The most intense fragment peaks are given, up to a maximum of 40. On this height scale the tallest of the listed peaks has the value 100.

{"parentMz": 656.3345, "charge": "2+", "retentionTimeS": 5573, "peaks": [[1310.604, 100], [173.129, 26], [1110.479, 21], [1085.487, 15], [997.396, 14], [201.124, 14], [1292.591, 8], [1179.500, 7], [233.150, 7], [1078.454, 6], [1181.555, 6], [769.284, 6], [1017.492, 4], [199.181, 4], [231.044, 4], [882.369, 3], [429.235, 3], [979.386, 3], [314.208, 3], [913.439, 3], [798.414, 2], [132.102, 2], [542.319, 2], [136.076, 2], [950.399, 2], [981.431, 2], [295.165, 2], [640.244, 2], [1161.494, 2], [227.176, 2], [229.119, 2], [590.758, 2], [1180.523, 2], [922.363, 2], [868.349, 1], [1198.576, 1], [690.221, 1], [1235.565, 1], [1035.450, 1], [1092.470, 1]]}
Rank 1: LLGDDSFLERF
Confidence: 0.90
PTMs: none
Error: +2.9 ppm
Cleavages seen: 4 of 10
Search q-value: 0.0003
Protein: ER degradation-enhancing alpha-mannosidase-like protein 3 (EDEM3, Q9BZQ6)
Position in protein: 305-315
Ion assignments:
mz,ion
1085.49,y9
1181.56,y10-NH3
199.18,a2
913.44,y7
798.41,y6
227.18,b2
1198.58,y10

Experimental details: The sample was prepared from Homo sapiens. Sample details: run type: fraction series; strain: SK-N-MC expressing HLA-A*02:01; material: cells; health: Ewing sarcoma; treatment: untreated; extract: HLA class I peptides (bb7.2 immunoprecipitation); fraction: 7. Data were acquired on peptides that had not been treated with a protease. Instrument | Orbitrap Fusion.